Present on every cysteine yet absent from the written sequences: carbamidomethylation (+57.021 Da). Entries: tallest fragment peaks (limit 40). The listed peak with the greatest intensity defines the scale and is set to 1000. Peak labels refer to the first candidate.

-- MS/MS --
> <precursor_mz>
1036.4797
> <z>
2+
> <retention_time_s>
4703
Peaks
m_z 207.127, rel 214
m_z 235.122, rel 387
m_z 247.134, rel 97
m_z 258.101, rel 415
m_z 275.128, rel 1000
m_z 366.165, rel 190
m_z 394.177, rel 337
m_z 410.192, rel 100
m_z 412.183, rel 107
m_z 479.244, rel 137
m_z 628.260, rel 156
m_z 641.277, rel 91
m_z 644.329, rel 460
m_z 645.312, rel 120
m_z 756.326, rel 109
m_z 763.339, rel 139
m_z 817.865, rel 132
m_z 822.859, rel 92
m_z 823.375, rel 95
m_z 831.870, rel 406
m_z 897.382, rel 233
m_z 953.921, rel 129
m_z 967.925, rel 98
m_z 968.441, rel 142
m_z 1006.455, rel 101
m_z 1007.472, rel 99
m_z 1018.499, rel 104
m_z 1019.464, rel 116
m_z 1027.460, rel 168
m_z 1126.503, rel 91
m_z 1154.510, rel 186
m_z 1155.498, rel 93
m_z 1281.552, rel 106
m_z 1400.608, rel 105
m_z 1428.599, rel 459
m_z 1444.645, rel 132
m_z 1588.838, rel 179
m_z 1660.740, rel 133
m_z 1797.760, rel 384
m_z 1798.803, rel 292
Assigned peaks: a2 at 247.134; b2 at 275.128; b3-H2O at 394.177; b3 at 412.183; int PHML at 479.244; b5 at 628.260; b12²⁺ at 641.277; y5 at 644.329; b7 at 756.326; b14²⁺ at 763.339; b15-H2O²⁺ at 822.859; b15²⁺ at 831.870; b16²⁺ at 897.382; b17²⁺ at 953.921; y17²⁺ at 967.925; precursor-H2O²⁺ at 1027.460; b12 at 1281.552; a13 at 1400.608; b13 at 1428.599; y13 at 1444.645; y15 at 1660.740
Peptide call: HHHTDGAYFGTGFPHMLF
Estimated confidence: 0.99
Other possibilities: none in contention
Mods: none
Formula: C97H126N26O24S
Explained intensity: 58%
Bond coverage: 11 of 17
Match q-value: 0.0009
Taxon: Homo sapiens
Observed mass: 2070.945 Da
Residues the ladder does not order: T4-D5, G6-A7, Y8-G12

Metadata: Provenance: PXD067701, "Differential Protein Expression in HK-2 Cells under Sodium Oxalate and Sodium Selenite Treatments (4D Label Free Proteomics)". The sample originates from Homo sapiens. Recorded for this sample: strain: HK-2; material: cells; treatment: sodium oxalate. Proteolysis was carried out with trypsin. Fragment spectra were generated by HCD and measured on Q Exactive.